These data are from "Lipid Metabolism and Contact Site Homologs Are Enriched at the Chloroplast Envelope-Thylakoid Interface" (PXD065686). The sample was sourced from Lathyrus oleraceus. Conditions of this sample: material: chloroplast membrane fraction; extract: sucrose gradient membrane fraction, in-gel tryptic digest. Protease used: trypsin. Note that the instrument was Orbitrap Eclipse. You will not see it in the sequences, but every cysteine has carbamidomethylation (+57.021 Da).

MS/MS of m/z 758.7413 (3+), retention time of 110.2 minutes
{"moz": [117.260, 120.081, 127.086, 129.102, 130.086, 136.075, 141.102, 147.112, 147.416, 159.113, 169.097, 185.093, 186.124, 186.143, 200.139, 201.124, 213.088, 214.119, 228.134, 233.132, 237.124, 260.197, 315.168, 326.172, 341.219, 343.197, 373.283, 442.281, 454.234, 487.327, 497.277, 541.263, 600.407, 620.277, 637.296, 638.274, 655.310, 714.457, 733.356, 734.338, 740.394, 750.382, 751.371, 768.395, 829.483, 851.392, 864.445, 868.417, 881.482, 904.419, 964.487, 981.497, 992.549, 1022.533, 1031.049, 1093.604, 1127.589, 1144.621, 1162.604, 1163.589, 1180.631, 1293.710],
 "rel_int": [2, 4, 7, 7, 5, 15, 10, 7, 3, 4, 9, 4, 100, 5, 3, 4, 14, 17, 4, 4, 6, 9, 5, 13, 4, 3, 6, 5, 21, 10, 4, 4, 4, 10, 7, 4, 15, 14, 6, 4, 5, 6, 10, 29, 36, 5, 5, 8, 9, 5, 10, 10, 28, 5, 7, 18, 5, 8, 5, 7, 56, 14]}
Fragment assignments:
- 147.112: y1 +K
- 260.197: y2 +L
- 373.283: y3 +L
- 487.327: y4 +N
- 600.407: y5 +L
- 714.457: y6 +N
- 829.483: y7 +D
- 992.549: y8 +Y
- 1093.604: y9 +T
- 1180.631: y10 +S
- 1293.710: y11 +L
- 1031.049: y18++
- 214.119: b2 +NV
- 868.417: b8
- 981.497: b9 +L
- 129.102: y1-H2O
- 130.086: y1-NH3
- 1162.604: y10-H2O
- 1022.533: y18-NH3++
- 851.392: b8-NH3
- 964.487: b9-NH3
- 186.124: a2
- 185.093: int. PD-CO
- 200.139: int. NL-CO
- 201.124: int. LS
- 213.088: int. PD
- 228.134: int. NL
- 315.168: int. SNL
- 326.172: int. PDL
- 341.219: int. NLL
- 454.234: int. PDLQ
- 541.263: int. PDLQS
- 655.310: int. PDLQSN
- 136.075: immonium Y
Call: NVPDLQSNLLSTYDNLNLLK - 99%
PTMs: none
Calculated mass: 2273.1903 Da
Explained intensity: 72%
Protein match: Zinc metalloprotease egy2 (KIW84_021136, A0A9D4YCN1)
Neutral mass: 2273.202 Da